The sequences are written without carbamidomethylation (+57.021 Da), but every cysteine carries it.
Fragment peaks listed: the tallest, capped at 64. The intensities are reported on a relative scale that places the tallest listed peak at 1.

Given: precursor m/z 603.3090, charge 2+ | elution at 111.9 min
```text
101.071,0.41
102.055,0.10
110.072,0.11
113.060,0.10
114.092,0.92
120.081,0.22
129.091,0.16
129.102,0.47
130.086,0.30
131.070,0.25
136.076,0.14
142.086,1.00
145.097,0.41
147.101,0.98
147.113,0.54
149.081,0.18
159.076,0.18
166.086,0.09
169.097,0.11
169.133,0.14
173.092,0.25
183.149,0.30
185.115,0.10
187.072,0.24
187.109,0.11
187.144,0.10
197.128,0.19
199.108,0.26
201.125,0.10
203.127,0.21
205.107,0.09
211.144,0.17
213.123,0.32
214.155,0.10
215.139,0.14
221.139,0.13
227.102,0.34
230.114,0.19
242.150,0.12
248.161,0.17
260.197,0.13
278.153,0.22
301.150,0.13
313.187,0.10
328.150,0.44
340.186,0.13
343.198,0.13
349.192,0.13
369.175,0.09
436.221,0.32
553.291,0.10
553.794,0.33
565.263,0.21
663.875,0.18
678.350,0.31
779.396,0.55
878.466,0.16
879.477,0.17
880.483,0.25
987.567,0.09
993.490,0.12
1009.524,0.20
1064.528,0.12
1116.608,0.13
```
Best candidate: (ac)-VADVTLESAMK
Estimated confidence: 0.99
PTMs: acetylation on the N-terminus
Theoretical neutral mass: 1204.6009 Da
Mass error: +2.1 ppm
Bonds covered: 10 of 10
Species: Chlamydomonas reinhardtii
Precursor neutral mass: 1204.603 Da
Annotation:
imm(E) 102.055
a1 114.092
y1-H2O 129.102
y1-NH3 130.086
b1 142.086
y1 147.113
b2 213.123
y2 278.153
b3 328.150
y3 349.192
y4 436.221
y5 565.263
y6 678.350
y7 779.396
y8 878.466
y8 iso1 879.477
y9 993.490
y10 1064.528

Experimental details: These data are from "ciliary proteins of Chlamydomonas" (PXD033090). The sample derives from Chlamydomonas reinhardtii. The sample: strain: 21gr (CC-1690, mt+); genotype: wild type; material: cilia. The proteins were cleaved with trypsin. MS/MS on Q Exactive HF, fragmentation by HCD.